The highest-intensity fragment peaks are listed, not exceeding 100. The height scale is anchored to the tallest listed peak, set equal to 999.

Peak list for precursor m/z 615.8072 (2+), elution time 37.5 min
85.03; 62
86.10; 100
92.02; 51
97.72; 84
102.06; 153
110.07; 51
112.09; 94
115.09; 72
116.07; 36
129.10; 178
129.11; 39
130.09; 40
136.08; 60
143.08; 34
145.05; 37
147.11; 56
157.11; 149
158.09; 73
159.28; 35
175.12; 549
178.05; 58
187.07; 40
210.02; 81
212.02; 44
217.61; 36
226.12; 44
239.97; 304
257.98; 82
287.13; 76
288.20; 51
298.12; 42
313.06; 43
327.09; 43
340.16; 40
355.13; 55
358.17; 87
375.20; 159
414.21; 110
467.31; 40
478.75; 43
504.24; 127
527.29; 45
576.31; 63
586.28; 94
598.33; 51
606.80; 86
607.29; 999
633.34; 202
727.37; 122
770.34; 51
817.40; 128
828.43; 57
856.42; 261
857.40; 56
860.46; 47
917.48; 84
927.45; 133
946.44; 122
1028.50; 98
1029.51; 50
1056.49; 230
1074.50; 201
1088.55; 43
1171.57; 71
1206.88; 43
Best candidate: RQELAEEAER [99%]
Modifications: none | Molecular formula: C49H83N17O20 | Explained intensity: 61% | Backbone bonds with an ion: 9 of 9 | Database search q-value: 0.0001 | Residues the ladder does not order: none
Annotation: 175.12 y(1); 375.20 y(3); 504.24 y(4); 817.40 y(7); 946.44 y(8); 1074.50 y(9); 414.21 b(3); 527.29 b(4); 598.33 b(5); 727.37 b(6); 856.42 b(7); 927.45 b(8); 1056.49 b(9); 157.11 y(1)-H2O; 158.09 y(1)-NH3; 287.13 y(2)-NH3; 358.17 y(3)-NH3; 129.11 a(1); 1028.50 a(9); 606.80 p-H2O++; 607.29 p-NH3++; 86.10 imm L/I; 102.06 imm E; 112.09 imm R-NH3

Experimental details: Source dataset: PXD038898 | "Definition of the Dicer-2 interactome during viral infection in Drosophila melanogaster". The sample derives from Drosophila melanogaster. The study maps in vivo protein partners of Dicer-2 in adult fruit flies by anti-GFP immunoprecipitation and mass spectrometry. Dicer-2 null flies complemented with wild-type, helicase-mutant or RNase III-mutant GFP::Dicer-2 were compared with control lines (wild-type and GFP-expressing) after mock (TRIS) or Drosophila C virus injection, in triplicate. Conditions of this sample: material: whole adult flies; extract: anti-GFP immunoprecipitate. The peptides come from proteins digested with trypsin. These spectra were measured on Q Exactive.